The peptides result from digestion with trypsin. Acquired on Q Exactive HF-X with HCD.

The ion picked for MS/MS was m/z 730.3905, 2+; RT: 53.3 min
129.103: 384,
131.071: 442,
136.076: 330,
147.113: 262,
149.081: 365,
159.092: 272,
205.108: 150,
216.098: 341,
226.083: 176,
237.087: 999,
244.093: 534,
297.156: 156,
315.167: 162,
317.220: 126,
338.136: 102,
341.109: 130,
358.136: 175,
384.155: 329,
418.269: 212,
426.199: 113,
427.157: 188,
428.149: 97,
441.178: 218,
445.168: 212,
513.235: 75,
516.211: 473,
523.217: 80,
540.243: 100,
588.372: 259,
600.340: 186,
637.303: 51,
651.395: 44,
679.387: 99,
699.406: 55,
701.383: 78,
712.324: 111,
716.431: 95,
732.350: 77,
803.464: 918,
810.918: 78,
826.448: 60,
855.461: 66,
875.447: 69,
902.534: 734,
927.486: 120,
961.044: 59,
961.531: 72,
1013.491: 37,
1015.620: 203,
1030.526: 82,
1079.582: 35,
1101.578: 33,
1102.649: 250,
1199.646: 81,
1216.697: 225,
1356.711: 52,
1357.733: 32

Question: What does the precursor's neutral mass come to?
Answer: It comes to 1458.766 Da, via (m/z − 1.00728) × 2.

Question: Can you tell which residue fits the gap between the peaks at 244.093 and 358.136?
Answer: Between the peaks lies a gap of 114.043, matching asparagine (N), for which the residue mass is 114.043.

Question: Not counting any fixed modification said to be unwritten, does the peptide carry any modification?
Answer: No, there is none to report.

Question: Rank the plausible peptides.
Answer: NENSLVSQGLTGIK
Match confidence: very strong
Other candidates: -

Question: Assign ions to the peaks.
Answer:
129.10,y1-H2O
147.11,y1
216.10,a2
226.08,b2-H2O
244.09,b2
297.16,internal NSL-H2O
315.17,internal NSL
317.22,y3
341.11,b3-NH3
358.14,b3
418.27,y4
427.16,b4-H2O
445.17,b4
540.24,b5-H2O
588.37,y6
600.34,y12-NH3(2+)
699.41,y7-NH3
716.43,y7
803.46,y8
902.53,y9
1015.62,y10
1102.65,y11
1216.70,y12

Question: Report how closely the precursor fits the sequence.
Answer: The deviation from the calculated m/z of 730.3912 is -0.9 ppm.

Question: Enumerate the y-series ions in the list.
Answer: y1, y3, y4, y6, y7, y8, y9, y10, y11 and y12.

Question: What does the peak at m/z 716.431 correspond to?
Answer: The ion at m/z 716.431 is y7, corresponding to the last 7 residues (QGLTGIK), charge 1+.